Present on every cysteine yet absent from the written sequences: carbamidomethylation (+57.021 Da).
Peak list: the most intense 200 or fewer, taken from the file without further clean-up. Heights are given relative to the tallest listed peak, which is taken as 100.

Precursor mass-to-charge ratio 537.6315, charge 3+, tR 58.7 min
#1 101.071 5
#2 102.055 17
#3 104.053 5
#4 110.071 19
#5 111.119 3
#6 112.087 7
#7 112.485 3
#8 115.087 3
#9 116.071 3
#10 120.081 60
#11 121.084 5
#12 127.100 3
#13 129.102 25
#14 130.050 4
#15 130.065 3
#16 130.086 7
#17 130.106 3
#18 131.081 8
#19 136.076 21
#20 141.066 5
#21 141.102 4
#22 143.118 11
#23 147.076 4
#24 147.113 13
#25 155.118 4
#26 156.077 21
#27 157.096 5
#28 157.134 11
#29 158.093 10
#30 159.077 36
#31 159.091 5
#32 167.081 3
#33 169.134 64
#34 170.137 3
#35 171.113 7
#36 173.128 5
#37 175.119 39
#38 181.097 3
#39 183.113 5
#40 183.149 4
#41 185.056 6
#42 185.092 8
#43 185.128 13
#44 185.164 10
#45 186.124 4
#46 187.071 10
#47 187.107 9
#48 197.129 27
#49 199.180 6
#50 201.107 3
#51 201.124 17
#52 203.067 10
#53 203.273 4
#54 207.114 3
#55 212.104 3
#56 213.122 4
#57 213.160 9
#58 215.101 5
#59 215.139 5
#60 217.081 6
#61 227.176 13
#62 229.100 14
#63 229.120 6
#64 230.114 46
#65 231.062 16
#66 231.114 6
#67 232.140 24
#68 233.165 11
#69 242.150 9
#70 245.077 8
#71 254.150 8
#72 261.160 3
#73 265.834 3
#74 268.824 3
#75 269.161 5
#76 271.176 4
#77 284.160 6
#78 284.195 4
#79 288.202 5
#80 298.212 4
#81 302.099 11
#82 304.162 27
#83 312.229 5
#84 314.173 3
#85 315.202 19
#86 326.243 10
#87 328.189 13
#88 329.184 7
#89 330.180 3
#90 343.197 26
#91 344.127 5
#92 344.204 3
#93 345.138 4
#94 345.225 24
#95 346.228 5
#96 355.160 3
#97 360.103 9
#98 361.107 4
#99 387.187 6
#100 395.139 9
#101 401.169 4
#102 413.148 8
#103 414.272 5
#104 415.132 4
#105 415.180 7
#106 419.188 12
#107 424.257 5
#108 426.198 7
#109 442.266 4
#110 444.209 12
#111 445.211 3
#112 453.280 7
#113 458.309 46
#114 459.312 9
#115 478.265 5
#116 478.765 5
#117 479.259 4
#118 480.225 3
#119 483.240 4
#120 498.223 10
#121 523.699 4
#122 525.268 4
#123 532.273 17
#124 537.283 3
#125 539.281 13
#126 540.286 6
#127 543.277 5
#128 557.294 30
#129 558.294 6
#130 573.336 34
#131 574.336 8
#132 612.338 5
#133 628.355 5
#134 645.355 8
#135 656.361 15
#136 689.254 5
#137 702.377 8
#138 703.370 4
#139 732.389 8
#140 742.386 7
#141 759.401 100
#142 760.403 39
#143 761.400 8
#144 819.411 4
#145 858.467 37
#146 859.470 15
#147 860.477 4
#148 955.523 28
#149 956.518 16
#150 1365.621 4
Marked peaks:
175.12	y1
232.14	y2
345.23	y3
458.31	y4
702.38	y6
759.40	y7
858.47	y8
955.52	y9
478.27	y9²⁺
159.08	b2
230.11	b3
343.20	b4
442.27	b5
557.29	b6
656.36	b7
158.09	y1-NH3
141.07	b2-H2O
212.10	b3-H2O
424.26	b5-H2O
539.28	b6-H2O
131.08	a2
315.20	a4
414.27	a5
242.15	internal GAI
254.15	internal PVG
284.20	internal AIV
302.10	internal GDE
314.17	internal VDV
328.19	internal IVD
401.17	internal VGDE
415.18	internal GDEL
498.22	internal PVGDE
102.06	imm(E)
112.09	imm(R-NH3)
231.11	b3+i
346.23	y3+i
459.31	y4+i
478.77	y9²⁺+i
540.29	b6-H2O+i
558.29	b6+i
760.40	y7+i
761.40	y7+2i
859.47	y8+i
860.48	y8+2i
956.52	y9+i
Likeliest peptide: TGAIVDVPVGDELLGR
Estimated probability: 98%
Also possible: none close
Theoretical neutral mass: 1609.8675 Da | Mass error: +3.2 ppm | Matched intensity: 46% | Backbone bonds with an ion: 13 of 15 | Observed mass: 1609.873 Da | Residues whose order the peaks leave open: T1-G2, D11-E12

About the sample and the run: Protease for the digest: trypsin. Acquired on Q Exactive Plus with HCD.